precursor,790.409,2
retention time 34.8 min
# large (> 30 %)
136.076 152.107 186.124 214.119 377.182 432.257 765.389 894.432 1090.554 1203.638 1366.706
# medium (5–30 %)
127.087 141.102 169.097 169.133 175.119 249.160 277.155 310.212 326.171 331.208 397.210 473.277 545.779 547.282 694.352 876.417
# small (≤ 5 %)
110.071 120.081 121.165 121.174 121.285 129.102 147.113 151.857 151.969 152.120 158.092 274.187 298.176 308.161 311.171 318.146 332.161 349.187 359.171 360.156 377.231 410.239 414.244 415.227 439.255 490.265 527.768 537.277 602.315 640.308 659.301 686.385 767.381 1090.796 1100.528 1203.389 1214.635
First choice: NVYIK[Crotonyl]EAFDTGVR
Match probability: 99%
Next best: n/a
Modifications: crotonylation on K5; Formula: C72H110N18O22; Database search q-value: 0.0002; From protein: Tryptophanase (tnaA, Q8XB34); Order taken from the database: N1-V2
Annotation:
imm F: 120.081
imm Y: 136.076
y1-NH3: 158.092
y1: 175.119
a2: 186.124
b2: 214.119
int(YI-CO): 249.160
y2: 274.187
int(YI): 277.155
int(K[Crotonyl]E-CO): 298.176
int(K[Crotonyl]E-H2O): 308.161
int(IK[Crotonyl]): 310.212
int(K[Crotonyl]E): 326.171
y3: 331.208
a3: 349.187
b3-H2O: 359.171
b3-NH3: 360.156
b3: 377.182
int(K[Crotonyl]EA): 397.210
y4-H2O: 414.244
y4-NH3: 415.227
y4: 432.257
int(IK[Crotonyl]E): 439.255
int(YIK[Crotonyl]): 473.277
b4: 490.265
y9^2: 545.779
y5: 547.282
int(YIK[Crotonyl]E): 602.315
b5: 686.385
y6: 694.352
y7: 765.389
y8-H2O: 876.417
y8: 894.432
y9: 1090.554
y10: 1203.638
y11: 1366.706

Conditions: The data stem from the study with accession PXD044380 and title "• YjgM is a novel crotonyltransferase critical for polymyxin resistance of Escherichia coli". Organism of origin: Escherichia coli. Whole-cell protein digested with trypsin; crotonyl-lysine peptides enriched with anti-crotonyl resin; nanoLC on a 15 cm C18 column with a 40 min gradient; NSI Q Exactive Plus MS/MS. Sample details: material: whole-cell protein; genotype: wild type; extract: crotonyl-lysine peptide enrichment. The enzyme used for digestion was trypsin. How were the ions fragmented? By HCD.